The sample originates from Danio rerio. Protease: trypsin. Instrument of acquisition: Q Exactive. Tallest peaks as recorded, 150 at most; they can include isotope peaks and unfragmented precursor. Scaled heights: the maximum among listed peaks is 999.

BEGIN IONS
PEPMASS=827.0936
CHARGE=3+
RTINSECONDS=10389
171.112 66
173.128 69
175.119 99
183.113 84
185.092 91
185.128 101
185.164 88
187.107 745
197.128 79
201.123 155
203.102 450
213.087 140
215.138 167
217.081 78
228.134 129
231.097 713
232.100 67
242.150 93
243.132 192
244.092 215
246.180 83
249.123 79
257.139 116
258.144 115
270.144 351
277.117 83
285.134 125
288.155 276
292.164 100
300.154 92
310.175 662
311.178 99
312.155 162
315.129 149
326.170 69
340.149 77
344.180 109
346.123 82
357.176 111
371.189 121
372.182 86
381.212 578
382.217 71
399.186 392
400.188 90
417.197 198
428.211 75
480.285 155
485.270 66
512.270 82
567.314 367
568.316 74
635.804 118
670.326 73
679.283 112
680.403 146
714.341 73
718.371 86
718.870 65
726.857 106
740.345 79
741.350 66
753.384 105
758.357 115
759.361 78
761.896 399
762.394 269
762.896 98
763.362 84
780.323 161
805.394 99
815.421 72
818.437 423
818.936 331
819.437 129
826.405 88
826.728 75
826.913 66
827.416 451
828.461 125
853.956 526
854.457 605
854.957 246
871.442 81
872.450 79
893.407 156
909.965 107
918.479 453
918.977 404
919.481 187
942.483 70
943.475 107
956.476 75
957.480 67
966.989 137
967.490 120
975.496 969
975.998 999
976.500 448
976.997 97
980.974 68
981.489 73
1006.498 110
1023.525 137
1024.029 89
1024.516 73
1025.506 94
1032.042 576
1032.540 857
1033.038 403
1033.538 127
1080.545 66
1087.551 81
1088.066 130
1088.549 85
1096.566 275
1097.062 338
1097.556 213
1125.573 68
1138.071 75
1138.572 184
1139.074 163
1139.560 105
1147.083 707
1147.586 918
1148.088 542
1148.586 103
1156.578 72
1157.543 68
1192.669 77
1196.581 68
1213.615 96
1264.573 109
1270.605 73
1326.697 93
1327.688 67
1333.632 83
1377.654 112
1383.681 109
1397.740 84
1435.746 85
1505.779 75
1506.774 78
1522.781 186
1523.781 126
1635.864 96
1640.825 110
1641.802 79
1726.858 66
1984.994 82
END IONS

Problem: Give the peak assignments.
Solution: 310.18 is y2 +YK | 381.21 is y3 +A | 480.29 is y4 +V | 567.31 is y5 +S | 680.40 is y6 +L | 1192.67 is y10 | 1435.75 is y12 +NE | 718.37 is y12(2+) | 1522.78 is y13 +S | 761.90 is y13(2+) | 1635.86 is y14 +L | 818.44 is y14(2+) | 853.96 is y15(2+) +A | 918.48 is y16(2+) +E | 975.50 is y17(2+) +N | 1032.04 is y18(2+) +L | 1096.57 is y19(2+) +E | 1147.08 is y20(2+) +T | 187.11 is b2 +SV | 288.16 is b3 +T | 417.20 is b4 +E | 292.16 is y2-H2O | 753.38 is y13-NH3(2+) | 909.97 is y16-NH3(2+) | 966.99 is y17-NH3(2+) | 1023.53 is y18-NH3(2+) | 1087.55 is y19-H2O(2+) | 1138.07 is y20-H2O(2+) | 1138.57 is y20-NH3(2+) | 270.14 is b3-H2O | 399.19 is b4-H2O | 512.27 is b5-H2O | 171.11 is internal VA | 173.13 is internal VT-CO | 183.11 is internal VT-H2O | 185.13 is internal AL | 201.12 is internal VT | 203.10 is internal TE-CO | 213.09 is internal TE-H2O | 215.14 is internal EL-CO | 228.13 is internal LN | 231.10 is internal TE | 243.13 is internal EL | 244.09 is internal NE | 258.14 is internal SVA | 315.13 is internal NEA | 326.17 is internal TEL-H2O | 344.18 is internal TEL | 357.18 is internal ELN | 428.21 is internal LNEA | 232.10 is internal TE 13C | 311.18 is y2 13C | 382.22 is y3 13C | 400.19 is b4-H2O 13C | 568.32 is y5 13C | 718.87 is y12(2+) 13C | 762.39 is y13(2+) 13C | 762.90 is y13(2+) 13C2 | 818.94 is y14(2+) 13C | 819.44 is y14(2+) 13C2 | 854.46 is y15(2+) 13C | 854.96 is y15(2+) 13C2 | 918.98 is y16(2+) 13C | 919.48 is y16(2+) 13C2 | 967.49 is y17-NH3(2+) 13C | 976.00 is y17(2+) 13C | 976.50 is y17(2+) 13C2 | 977.00 is y17(2+) 13C3 | 1024.03 is y18-NH3(2+) 13C | 1032.54 is y18(2+) 13C | 1033.04 is y18(2+) 13C2 | 1033.54 is y18(2+) 13C3 | 1097.06 is y19(2+) 13C | 1097.56 is y19(2+) 13C2 | 1139.07 is y20-NH3(2+) 13C | 1147.59 is y20(2+) 13C | 1148.09 is y20(2+) 13C2 | 1148.59 is y20(2+) 13C3 | 1523.78 is y13 13C

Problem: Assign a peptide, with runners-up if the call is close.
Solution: SVTELNEALSNEERNLLSVAYK
Match probability: 0.99

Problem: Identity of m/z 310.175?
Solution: The ion observed at m/z 310.175 is y2. It represents the last 2 residues (YK), charge 1+.

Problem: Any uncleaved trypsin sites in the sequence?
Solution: 1, after R14.

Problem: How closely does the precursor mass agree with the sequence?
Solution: That is an error of -0.5 ppm, since the calculated m/z is 827.0940.